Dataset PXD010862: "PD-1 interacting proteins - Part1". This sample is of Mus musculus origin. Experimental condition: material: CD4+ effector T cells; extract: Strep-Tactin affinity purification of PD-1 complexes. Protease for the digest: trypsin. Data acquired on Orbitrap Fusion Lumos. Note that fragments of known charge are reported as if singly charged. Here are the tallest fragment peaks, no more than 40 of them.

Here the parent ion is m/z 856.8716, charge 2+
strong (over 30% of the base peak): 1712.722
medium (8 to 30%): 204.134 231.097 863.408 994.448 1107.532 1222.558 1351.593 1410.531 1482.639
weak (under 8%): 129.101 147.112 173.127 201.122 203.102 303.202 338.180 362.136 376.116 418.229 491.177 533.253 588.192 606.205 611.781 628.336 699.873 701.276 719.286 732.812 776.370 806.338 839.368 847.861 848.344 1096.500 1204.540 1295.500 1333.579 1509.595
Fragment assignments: 1712.722 parent, 1482.639 y13, 994.448 y9, 863.408 y8, 1222.558 y11, 231.097 b2, 1351.593 y12, 1107.532 y10, 1410.531 b12, 204.134 y2, 303.202 y3, 203.102 a2, 1509.595 b13, 362.136 b3, 376.116 int. MED, 606.205 b5, 847.861 parent-H2O++, 418.229 y4, 129.101 y1-H2O, 1295.500 b11, 533.253 y5, 776.370 y7, 719.286 b6, 848.344 parent-NH3++, 806.338 y14++, 588.192 b5-H2O, 1333.579 y12-H2O, 732.812 y13-H2O++, 491.177 b4, 147.112 y1, 701.276 b6-H2O, 611.781 y11++, 1204.540 y11-H2O
Rank 1: TEMEDLMSS(fo)KDDVGK (prob. 85%) / TEMEDLMS(fo)SKDDVGK (prob. 5%)
The peaks do not settle the modification site.
Mods: formylation on S9
Chemical formula: C68H113N17O30S2
Precursor mass error: +0.3 ppm
Share of listed intensity explained: 96%
Backbone bonds with an ion: 13 of 14
Precursor neutral mass: 1711.729 Da